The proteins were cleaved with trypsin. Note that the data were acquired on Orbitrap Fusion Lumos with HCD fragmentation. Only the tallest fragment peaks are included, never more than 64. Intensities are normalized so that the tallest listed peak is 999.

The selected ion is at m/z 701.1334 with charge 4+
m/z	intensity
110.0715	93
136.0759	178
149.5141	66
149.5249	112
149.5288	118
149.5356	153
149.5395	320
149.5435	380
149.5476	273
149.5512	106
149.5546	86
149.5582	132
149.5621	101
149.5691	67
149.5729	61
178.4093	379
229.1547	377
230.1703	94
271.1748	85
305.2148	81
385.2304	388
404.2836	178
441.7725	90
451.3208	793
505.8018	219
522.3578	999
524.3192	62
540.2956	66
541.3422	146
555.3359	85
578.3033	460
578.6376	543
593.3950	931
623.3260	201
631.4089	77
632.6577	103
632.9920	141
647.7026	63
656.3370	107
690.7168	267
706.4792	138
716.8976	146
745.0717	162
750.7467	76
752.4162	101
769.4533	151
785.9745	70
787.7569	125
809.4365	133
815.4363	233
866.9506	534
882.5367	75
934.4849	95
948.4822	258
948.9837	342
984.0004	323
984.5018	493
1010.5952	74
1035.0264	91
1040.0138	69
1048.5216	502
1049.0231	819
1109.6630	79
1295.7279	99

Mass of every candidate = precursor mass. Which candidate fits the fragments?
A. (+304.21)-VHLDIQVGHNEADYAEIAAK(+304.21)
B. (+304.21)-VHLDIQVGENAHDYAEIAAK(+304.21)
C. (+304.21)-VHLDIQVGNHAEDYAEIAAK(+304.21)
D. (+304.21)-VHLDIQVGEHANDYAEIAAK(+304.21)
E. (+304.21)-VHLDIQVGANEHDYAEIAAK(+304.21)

(D)
Count of matched b and y ions: 23 for A, 24 for B, 23 for C, 26 for D and 23 for E.

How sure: very strong
Ion assignments:
- imm H, 110.0715
- imm Y, 136.0759
- b2(2+), 271.1748
- whole tag, 305.2148
- b4(2+), 385.2304
- b1, 404.2836
- b5(2+), 441.7725
- y1, 451.3208
- b6(2+), 505.8018
- y2, 522.3578
- b2, 541.3422
- b7(2+), 555.3359
- b13(3+), 578.3033
- b13(3+) 13C, 578.6376
- y3, 593.3950
- b14(3+), 632.6577
- b14(3+) 13C, 632.9920
- b15(3+), 656.3370
- y4, 706.4792
- b10(2+), 716.8976
- b11(2+), 752.4162
- b4, 769.4533
- b12(2+), 809.4365
- b13(2+), 866.9506
- b5, 882.5367
- b14(2+), 948.4822
- b14(2+) 13C, 948.9837
- b15(2+), 984.0004
- b15(2+) 13C, 984.5018
- b6, 1010.5952
- b16-NH3(2+), 1040.0138
- b16(2+), 1048.5216
- b16(2+) 13C, 1049.0231
- b7, 1109.6630
- b9, 1295.7279